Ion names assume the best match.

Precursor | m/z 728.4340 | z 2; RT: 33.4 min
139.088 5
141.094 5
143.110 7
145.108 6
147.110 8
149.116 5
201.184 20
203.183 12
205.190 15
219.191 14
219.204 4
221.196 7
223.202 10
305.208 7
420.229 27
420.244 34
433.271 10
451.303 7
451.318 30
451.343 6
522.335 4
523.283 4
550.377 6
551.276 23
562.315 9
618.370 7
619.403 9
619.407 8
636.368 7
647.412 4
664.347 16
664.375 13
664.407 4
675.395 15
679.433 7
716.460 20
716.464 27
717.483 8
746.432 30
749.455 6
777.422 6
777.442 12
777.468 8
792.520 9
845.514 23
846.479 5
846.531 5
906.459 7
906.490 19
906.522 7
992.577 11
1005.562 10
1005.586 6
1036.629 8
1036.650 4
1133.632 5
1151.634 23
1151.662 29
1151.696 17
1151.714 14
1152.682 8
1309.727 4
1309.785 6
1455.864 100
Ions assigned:
451.318 → y1 +K[+304.2054]
550.377 → y2 +V
679.433 → y3 +E
792.520 → y4 +L
1036.629 → y6 +ML
420.244 → b1 +[+304.2054]-D
551.276 → b2 +M
664.375 → b3 +L
777.442 → b4 +L
906.490 → b5 +E
1005.562 → b6 +V
523.283 → a2
636.368 → a3
749.455 → a4
1455.864 → parent
Peptide call: [+304.2054]-DMLLEVK[+304.2054]
Confidence: 0.99
Chemical formula: C51[13C]14H114N14[15N]2O18S
Theoretical neutral mass: 1454.8628 Da
Explained intensity: 36%
Cleavages seen: 6 of 6
Organism: Felis catus
Residues the ladder does not order: none
Likely co-fragmented peptide: [+304.2054]-QELAVFC[+57.0215]SPEPPAK[+304.2054] (3+), giving b2 562.315, y3 619.407, b3 675.395, y4 716.460, b4 746.432, b6 992.577

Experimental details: Sample: Felis catus. The sample: time: 7 days post-infection. Digested with trypsin. The mass spectrometer was TripleTOF 5600.